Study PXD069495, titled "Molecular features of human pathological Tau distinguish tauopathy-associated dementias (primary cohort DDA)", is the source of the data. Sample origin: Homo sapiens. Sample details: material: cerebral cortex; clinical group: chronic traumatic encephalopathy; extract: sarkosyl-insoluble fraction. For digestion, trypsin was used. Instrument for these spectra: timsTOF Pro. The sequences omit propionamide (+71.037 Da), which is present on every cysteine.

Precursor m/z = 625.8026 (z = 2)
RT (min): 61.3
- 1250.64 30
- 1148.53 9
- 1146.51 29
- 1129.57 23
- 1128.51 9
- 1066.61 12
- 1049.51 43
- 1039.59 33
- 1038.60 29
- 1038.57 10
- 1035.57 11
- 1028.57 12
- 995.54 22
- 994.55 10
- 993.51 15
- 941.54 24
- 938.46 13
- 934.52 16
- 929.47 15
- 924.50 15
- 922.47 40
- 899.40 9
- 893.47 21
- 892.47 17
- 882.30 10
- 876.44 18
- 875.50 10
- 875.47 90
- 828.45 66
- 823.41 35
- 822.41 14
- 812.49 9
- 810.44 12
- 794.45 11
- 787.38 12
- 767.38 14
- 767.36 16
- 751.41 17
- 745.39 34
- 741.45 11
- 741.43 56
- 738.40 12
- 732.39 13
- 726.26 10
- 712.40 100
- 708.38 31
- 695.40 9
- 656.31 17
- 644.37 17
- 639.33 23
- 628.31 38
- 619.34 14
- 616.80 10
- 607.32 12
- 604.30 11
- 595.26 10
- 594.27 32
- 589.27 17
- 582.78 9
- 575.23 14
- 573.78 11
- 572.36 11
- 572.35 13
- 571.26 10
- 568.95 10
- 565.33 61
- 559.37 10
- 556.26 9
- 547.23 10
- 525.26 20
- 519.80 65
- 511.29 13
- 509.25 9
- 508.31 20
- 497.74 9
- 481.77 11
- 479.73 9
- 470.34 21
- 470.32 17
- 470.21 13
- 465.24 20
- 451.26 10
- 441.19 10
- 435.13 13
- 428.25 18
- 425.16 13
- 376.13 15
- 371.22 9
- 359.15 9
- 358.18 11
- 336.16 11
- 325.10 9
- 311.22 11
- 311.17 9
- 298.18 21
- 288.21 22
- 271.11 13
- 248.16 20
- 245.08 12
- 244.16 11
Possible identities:
1. NSCYFGFITK, 99%
Modified residues: only the fixed ones; Matched intensity: 20%; Backbone bonds with an ion: 6 of 9; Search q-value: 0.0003; Protein: C-Jun-amino-terminal kinase-interacting protein 2 (MAPK8IP2, Q13387); Residues: 766-775; Protein's organism: Homo sapiens; Measured neutral mass: 1249.591 Da; Order not fixed by the main ion series: N1-S2, F7-I8, T9-K10
Annotated peaks:
  248.16 y2 +TK
  508.31 y4 +FI
  565.33 y5 +G
  712.40 y6 +F
  875.47 y7 +Y
  1049.51 y8 +C
  525.26 y8 2+
  376.13 b3 +NSC
  726.26 b6-NH3